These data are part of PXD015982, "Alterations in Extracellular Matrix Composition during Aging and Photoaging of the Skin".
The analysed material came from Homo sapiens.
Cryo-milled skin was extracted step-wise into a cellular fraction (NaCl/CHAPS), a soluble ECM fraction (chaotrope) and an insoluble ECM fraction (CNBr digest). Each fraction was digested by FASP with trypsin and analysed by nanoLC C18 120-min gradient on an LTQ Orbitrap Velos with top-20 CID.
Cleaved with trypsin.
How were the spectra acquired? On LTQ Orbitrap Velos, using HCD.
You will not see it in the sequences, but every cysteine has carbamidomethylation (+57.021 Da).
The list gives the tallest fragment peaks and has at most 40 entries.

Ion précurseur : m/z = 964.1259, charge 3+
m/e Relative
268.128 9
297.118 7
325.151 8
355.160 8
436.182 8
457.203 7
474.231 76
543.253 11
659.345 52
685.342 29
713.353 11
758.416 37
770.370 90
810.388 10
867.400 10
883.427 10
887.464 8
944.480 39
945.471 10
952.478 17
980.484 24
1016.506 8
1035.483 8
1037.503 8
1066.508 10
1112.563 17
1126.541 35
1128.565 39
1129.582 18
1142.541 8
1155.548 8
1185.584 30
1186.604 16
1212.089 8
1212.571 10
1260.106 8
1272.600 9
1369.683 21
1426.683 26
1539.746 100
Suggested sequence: GEQGPP[Oxidation]GPP[Oxidation]GFQGLP[Oxidation]GPSGP[Oxidation]AGEVGKP[Oxidation]GER [35%]; alternatively something unlisted [65%]
What each peak is:
ion	m/z
GPP[Oxidation] internal	268.13
b3-H2O	297.12
GPP[Oxidation]G internal	325.15
P[Oxidation]GPS internal	355.16
y4-NH3	457.20
y4	474.23
PP[Oxidation]GFQ internal	543.25
y6	659.35
y14 2+	685.34
y7	758.42
y16 2+	770.37
y8	887.46
y9	944.48
y23 2+	1126.54
y11	1128.57
y12	1185.58
y26 2+	1260.11
y13	1272.60
y14	1369.68
y15	1426.68
y16	1539.75